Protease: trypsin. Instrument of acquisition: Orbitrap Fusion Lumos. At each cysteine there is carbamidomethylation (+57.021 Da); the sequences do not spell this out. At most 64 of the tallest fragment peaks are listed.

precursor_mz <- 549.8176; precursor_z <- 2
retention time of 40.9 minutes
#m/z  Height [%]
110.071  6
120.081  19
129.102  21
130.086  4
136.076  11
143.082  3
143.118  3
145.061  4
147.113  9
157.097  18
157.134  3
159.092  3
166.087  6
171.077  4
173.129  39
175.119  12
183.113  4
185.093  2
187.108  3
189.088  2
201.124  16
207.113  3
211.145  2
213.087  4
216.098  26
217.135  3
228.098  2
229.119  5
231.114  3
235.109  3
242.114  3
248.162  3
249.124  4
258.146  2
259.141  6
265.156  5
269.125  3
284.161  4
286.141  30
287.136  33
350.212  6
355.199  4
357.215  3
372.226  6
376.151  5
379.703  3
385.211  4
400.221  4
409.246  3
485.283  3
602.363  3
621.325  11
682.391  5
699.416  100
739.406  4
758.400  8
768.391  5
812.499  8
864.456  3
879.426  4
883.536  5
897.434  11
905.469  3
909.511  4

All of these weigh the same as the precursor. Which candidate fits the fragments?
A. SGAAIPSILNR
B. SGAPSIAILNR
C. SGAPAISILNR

A, SGAAIPSILNR.

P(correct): 99%
Fragment assignments:
mz,ion
145.06,b2
175.12,y1
216.10,b3
259.14,a4
269.13,b4-H2O
287.14,b4
350.21,y6^2+
372.23,a5
400.22,b5
602.36,y5
682.39,y6-NH3
699.42,y6
812.50,y7
883.54,y8